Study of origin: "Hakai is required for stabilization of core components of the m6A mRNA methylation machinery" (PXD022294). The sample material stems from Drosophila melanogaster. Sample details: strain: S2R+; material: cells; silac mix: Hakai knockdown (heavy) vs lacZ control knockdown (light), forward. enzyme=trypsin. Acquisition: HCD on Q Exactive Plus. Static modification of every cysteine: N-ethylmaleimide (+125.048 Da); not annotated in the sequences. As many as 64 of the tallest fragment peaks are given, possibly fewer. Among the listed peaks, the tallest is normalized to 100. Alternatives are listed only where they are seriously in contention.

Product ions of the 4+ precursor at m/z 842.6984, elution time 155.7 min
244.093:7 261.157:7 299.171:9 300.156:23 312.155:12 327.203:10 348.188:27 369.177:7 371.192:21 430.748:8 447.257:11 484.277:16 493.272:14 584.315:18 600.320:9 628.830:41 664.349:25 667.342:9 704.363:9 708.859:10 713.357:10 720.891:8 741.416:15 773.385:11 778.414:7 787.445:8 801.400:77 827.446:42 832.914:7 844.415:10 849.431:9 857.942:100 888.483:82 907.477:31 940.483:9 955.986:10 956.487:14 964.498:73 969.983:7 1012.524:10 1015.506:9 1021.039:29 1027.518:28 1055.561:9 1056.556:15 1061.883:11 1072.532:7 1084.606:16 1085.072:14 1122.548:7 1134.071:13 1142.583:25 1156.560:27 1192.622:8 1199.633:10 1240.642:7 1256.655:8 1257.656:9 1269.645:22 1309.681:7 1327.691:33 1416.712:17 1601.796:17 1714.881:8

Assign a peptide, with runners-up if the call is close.
ALDALKEFPVDGALNVLGQFLESNLEHVSNK
Reliability: 0.99

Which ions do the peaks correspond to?
857.942 y_15++, 888.483 b_8+, 801.400 y_14++, 964.498 y_17++, 827.446 b_16++, 628.830 b_12++, 1327.691 b_13+, 907.477 y_16++, 1021.039 y_18++, 1027.518 y_9+, 348.188 y_3+, 1156.560 y_10+, 664.349 b_13++, 1142.583 y_21++, 300.156 b_3+, 1269.645 y_11+, 371.192 b_4+, 584.315 y_5+, 1601.796 y_14+, 1416.712 y_12+, 1084.606 b_10+, 484.277 b_5+, 1056.556 y_19++, 741.416 b_7+, 493.272 b_9++, 1085.072 y_20++, 956.487 y_17-NH3++ isotope, 1134.071 y_21-NH3++, 312.155 int PVD, 447.257 y_4+, 1061.883 y_29+++, 1199.633 b_11+, 327.203 int LNV, 1012.524 y_18-NH3++, 955.986 y_17-NH3++, 713.357 y_6+, 708.859 y_12++, 299.171 int ALN, 849.431 y_15-NH3++, 940.483 y_8+, 600.320 b_11++, 1257.656 b_12+ isotope, 1256.655 b_12+, 1714.881 y_15+, 720.891 b_14++, 261.157 y_2+, 1309.681 b_13-H2O+, 1240.642 y_23++, 244.093 int DGA, 369.177 int PVDG

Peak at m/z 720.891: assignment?
mz=720.891; ion=b_14++; description=the first 14 residues (ALDALKEFPVDGAL), charge 2+

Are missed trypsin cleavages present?
Yes: after K6 (1 in all).

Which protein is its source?
Syncrip, isoform J (Syp, A0A0B4KHT5), residues 104 to 134; it is shared, with other genes numbering 1.